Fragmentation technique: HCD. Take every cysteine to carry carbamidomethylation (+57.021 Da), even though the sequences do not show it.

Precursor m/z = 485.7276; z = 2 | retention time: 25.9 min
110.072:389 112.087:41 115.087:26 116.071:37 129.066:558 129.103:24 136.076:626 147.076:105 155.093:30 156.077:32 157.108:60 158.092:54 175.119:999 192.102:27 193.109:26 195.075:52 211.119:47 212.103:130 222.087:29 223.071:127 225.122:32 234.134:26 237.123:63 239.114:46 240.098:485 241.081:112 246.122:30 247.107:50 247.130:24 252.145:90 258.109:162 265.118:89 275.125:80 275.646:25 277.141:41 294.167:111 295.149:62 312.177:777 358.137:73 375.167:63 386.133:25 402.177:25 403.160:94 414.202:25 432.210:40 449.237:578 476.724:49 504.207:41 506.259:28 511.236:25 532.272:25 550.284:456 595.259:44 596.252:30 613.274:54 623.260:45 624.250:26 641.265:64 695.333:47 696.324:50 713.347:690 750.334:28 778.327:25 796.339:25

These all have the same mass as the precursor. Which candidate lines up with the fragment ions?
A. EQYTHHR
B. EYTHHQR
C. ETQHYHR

Choice A (EQYTHHR). Matched b and y ions stand at 8 for A, 2 for B and 3 for C.

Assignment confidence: almost certain
Fragment assignments: 175.12 is y1, 312.18 is y2, 713.35 is y5, 136.08 is immonium Y, 449.24 is y3, 240.10 is b2-H2O, 550.28 is y4, 110.07 is immonium H, 258.11 is b2, 241.08 is b2-NH3, 294.17 is y2-H2O, 403.16 is b3-H2O, 265.12 is int. YT, 275.13 is int. HH, 641.27 is b5-H2O, 237.12 is int. YT-CO, 295.15 is y2-NH3, 157.11 is y1-H2O, 158.09 is y1-NH3, 696.32 is y5-NH3, 247.11 is int. YT-H2O, 476.72 is precursor-H2O^2, 695.33 is y5-H2O, 211.12 is int. TH-CO, 239.11 is int. TH, 112.09 is immonium R-NH3, 504.21 is b4-H2O, 432.21 is y3-NH3, 778.33 is b6-H2O, 796.34 is b6, 532.27 is y4-H2O, 402.18 is int. YTH, 275.65 is y4^2, 247.13 is int. HH-CO